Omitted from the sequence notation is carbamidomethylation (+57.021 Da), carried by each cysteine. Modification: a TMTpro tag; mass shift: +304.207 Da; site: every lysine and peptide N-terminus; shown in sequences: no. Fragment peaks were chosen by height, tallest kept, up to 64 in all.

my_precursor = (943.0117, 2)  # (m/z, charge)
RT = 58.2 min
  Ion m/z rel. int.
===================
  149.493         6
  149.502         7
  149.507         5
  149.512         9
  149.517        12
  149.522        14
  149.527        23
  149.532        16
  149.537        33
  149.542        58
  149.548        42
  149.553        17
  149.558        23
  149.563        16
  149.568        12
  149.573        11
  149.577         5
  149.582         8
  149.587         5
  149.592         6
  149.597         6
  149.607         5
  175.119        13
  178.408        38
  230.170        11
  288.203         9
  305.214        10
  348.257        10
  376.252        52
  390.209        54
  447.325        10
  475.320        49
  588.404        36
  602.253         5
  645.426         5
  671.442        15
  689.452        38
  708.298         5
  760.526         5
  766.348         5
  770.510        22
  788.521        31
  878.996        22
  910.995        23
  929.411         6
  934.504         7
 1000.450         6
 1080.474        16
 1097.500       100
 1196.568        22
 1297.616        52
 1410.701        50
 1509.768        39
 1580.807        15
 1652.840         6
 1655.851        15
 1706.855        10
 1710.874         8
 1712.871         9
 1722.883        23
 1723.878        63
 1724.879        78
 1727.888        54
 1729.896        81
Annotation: 175.119 (y1), 390.209 (y3), 766.348 (y6), 929.411 (y7), 1000.450 (y8), 1097.500 (y9), 1196.568 (y10), 1297.616 (y11), 1410.701 (y12), 1509.768 (y13), 376.252 (b1), 475.320 (b2), 588.404 (b3), 689.452 (b4), 788.521 (b5), 602.253 (y5-17), 1080.474 (y9-17), 671.442 (b4-18), 770.510 (b5-18), 348.257 (a1), 447.325 (a2), 760.526 (a5), 934.504 (parent-17^2), 708.298 (internal-PAYFND), 305.214 (whole tag)
Proposed peptide: AVITVPAYFNDSQR
Conf.: 0.99
Alternatives: -
Modifications: only the fixed ones | Molecular formula: C79[13C]7H134N20[15N]2O25 | Mass error: +1.2 ppm | Backbone bonds with an ion: 10 of 13 | Precursor neutral mass: 1884.009 Da | Specificity: one end was not made by the enzyme | Stretches of unproven order: F9-D11, S12-Q13

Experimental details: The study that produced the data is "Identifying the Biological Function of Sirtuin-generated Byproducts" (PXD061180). Sampled organism(s): Homo sapiens. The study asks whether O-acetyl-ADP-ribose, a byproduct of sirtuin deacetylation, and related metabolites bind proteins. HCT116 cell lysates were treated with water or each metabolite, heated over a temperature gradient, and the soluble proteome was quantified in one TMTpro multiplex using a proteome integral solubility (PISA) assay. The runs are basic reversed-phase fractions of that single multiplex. Experimental condition: strain: HCT116; material: cell lysate; extract: soluble fraction after 48-58 °C heat gradient; multiplexed treatments: water control, O-acetyl-ADP-ribose, ADP-ribose, nicotinamide, NAD, AMP (1 mM each). The proteins underwent trypsin digestion. For these measurements the instrument was Orbitrap Fusion Lumos and fragmentation was done by HCD.